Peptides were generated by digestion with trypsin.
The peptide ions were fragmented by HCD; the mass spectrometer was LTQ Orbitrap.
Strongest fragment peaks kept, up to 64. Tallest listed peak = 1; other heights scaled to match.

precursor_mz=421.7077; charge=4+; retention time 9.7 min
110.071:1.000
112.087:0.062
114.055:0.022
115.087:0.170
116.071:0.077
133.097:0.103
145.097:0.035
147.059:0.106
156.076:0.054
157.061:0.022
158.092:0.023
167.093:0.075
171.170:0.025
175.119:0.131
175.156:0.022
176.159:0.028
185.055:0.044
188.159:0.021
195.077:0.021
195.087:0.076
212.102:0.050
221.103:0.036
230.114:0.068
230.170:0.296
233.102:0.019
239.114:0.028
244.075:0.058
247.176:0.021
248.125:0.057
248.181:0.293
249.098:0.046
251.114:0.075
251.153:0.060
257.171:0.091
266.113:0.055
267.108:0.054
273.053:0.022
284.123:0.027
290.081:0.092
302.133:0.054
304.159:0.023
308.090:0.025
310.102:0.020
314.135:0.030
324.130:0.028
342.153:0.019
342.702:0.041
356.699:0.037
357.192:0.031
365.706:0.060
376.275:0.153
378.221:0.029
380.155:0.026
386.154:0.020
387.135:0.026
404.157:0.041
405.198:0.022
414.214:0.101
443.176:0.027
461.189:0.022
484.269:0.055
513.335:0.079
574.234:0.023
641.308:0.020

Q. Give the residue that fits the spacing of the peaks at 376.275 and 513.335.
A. The spacing of 137.060 matches histidine (H), whose residue mass is 137.059.

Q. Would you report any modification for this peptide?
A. Yes, it carries acetylation on the N-terminus and a TMT 6/10/11-plex tag on K12.

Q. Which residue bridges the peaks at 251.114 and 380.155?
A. The gap is 129.041, which matches glutamate (E), residue mass 129.043.

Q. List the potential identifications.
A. (ac)-AHEHGHEHGHHK(tmt) (confidence 0.98)

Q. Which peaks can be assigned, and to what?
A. 376.275 y1+, 513.335 y2+, 257.171 y2++, 114.055 b1+, 251.114 b2+, 380.155 b3+, 574.234 b5+, 233.102 b2-H2O+, 324.130 internal EHG, 461.189 internal HEHG, 110.071 H immonium, 230.170 intact tag